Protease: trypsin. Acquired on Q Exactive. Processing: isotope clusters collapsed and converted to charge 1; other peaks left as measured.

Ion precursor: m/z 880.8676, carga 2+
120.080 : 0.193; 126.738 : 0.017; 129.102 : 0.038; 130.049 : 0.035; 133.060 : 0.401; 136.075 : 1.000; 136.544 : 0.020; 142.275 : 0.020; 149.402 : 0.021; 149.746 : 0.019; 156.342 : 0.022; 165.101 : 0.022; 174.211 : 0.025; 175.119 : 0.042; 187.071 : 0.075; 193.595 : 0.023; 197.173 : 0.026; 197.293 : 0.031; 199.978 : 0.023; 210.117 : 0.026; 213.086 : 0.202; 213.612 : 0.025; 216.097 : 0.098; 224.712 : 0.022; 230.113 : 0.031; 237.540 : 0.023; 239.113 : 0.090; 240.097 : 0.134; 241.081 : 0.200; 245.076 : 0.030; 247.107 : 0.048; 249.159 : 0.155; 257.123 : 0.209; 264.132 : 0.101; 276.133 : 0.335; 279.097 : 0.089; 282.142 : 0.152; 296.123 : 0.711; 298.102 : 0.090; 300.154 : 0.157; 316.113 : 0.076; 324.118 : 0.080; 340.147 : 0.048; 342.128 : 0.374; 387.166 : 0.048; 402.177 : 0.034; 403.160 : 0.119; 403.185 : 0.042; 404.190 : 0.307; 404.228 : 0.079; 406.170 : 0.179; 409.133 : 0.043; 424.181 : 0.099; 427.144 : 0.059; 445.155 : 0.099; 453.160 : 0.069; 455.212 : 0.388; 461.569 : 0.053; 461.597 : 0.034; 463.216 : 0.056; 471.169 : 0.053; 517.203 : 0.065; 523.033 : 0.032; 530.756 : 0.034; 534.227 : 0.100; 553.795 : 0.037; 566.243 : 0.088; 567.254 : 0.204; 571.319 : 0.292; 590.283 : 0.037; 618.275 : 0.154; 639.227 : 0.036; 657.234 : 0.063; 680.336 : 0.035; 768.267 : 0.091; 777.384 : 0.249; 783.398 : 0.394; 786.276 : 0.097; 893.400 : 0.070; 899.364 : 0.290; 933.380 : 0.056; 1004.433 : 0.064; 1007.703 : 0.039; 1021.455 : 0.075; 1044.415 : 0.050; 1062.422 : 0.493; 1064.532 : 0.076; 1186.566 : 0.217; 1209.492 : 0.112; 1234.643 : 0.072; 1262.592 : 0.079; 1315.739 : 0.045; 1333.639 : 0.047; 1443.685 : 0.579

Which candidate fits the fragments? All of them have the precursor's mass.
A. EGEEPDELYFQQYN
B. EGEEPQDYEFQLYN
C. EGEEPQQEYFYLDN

A
Matched b and y ions by option: 11 for A, 5 for B and 4 for C.

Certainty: 0.99
Peak labels:
120.080 → immonium F
133.060 → y_1
136.075 → immonium Y
187.071 → b_2
279.097 → y_2-NH3
296.123 → y_2
298.102 → b_3-H2O
316.113 → b_3
324.118 → int(EPD-H2O)
342.128 → int(EPD)
404.190 → int(FQQ)
406.170 → y_3-H2O
424.181 → y_3
427.144 → b_4-H2O
445.155 → b_4
455.212 → int(PDEL)
471.169 → int(EEPD)
534.227 → y_4-H2O
567.254 → int(YFQQ)
618.275 → int(PDELY)
639.227 → b_6-H2O
657.234 → b_6
768.267 → b_7-H2O
786.276 → b_7
899.364 → b_8
1044.415 → b_9-H2O
1062.422 → b_9
1209.492 → b_10